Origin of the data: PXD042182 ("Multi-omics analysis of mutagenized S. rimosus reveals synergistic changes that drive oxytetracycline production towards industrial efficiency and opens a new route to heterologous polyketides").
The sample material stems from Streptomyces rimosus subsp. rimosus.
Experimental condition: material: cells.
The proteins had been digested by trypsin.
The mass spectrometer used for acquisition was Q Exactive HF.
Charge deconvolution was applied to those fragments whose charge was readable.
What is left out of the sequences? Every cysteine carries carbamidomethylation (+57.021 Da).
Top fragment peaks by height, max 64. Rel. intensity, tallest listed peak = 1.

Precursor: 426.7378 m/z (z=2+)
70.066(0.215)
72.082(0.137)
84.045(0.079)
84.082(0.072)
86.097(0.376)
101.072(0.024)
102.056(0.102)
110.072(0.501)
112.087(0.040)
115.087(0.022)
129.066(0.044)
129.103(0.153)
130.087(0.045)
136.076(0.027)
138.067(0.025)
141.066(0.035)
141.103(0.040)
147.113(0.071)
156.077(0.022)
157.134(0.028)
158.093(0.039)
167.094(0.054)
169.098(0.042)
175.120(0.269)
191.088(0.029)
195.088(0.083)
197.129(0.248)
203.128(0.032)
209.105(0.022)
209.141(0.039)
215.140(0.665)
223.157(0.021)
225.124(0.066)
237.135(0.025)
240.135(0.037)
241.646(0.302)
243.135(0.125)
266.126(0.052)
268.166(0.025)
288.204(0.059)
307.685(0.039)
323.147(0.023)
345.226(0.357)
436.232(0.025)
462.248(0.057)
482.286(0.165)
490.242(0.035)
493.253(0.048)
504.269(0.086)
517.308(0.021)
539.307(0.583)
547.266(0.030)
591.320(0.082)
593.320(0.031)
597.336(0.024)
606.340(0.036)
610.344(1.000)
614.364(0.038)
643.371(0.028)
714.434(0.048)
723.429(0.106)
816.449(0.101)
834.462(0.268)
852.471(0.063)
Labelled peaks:
y1: 175.120
y2: 288.204
y3: 345.226
y4: 482.286
y4(2+): 241.646
y5: 539.307
y6: 610.344
y7: 723.429
b2: 243.135
y1-17: 158.093
y6-17: 593.320
b2-18: 225.124
b5-18: 490.242
b6-18: 547.266
a1: 102.056
a2: 215.140
precursor: 852.471
internal AG-28: 101.072
internal AG: 129.066
internal GH-28: 167.094
internal GH: 195.088
internal AGH: 266.126
internal AGHG: 323.147
Imm-E-18: 84.045
Imm-L/I: 86.097
Imm-H: 110.072
Imm-R-17: 112.087
Hits: {"ELAGHGIR": "confident"}
Formula: C36H61N13O11; Monoisotopic mass: 851.4613 Da; Error: -0.4 ppm; Bond coverage: 7 of 7; Species: Streptomyces rimosus; Observed mass: 851.461 Da; Order not shown by the fragments: none